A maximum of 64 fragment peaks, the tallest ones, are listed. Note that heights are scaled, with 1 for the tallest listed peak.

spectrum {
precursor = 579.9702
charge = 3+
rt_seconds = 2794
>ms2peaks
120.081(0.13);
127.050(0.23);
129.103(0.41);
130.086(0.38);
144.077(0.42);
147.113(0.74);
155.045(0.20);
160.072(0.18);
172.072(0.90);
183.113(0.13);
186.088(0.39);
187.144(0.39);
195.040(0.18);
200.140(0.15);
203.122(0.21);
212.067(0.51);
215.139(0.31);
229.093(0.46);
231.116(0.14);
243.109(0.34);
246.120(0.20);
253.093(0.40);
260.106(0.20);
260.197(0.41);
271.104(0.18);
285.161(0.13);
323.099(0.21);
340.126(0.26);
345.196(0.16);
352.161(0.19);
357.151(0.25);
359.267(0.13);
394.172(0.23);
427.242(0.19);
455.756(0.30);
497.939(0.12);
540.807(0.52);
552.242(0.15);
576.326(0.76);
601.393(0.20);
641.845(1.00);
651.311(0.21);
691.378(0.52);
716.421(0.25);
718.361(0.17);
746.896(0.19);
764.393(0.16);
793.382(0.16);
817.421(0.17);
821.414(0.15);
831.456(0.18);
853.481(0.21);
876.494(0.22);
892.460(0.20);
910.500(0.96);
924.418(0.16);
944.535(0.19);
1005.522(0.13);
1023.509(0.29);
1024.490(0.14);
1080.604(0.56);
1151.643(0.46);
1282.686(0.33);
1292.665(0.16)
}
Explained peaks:
y1 +K 147.113
y2 +I 260.197
y3 +V 359.267
y5 +LE 601.393
y6 +D 716.421
y7 +H 853.481
y7^2 427.242
y8 +G 910.500
y8^2 455.756
y10 +GI 1080.604
y10^2 540.807
y11 +A 1151.643
y11^2 576.326
y12 +M 1282.686
y12^2 641.845
y13^2 +V 691.378
b2 +NG 172.072
b3 +G 229.093
b4 +Q 357.151
y1-H2O 129.103
y1-NH3 130.086
y14-NH3^2 746.896
b2-NH3 155.045
b3-NH3 212.067
b4-NH3 340.126
a2 144.077
internal GQ 186.088
internal VM-CO 203.122
internal VM 231.116
internal GGQ 243.109
internal HD 253.093
internal MAG 260.106
internal GQV 285.161
Peptide: NGGQVMAGIGHDLEVIK
How sure: 99%
Mods: none | Formula: C74H124N22O24S | Precursor error: +0.5 ppm | Protein: FAD-dependent oxidoreductase (GPY51_15600, A0A6L9JLU4) | Residues: 72-88 | Measured neutral mass: 1736.889 Da

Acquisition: Biological source: Photorhabdus laumondii. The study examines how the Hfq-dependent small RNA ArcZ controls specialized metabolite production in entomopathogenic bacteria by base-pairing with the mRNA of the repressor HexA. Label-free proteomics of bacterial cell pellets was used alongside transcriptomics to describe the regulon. Cell pellets lysed in deoxycholate buffer, reduced with TCEP, alkylated with chloroacetamide, trypsin digested, desalted on C18 spin columns; nanoLC C18 30 min gradient on Q Exactive Plus, label-free quantification. Proteins were proteolysed with trypsin.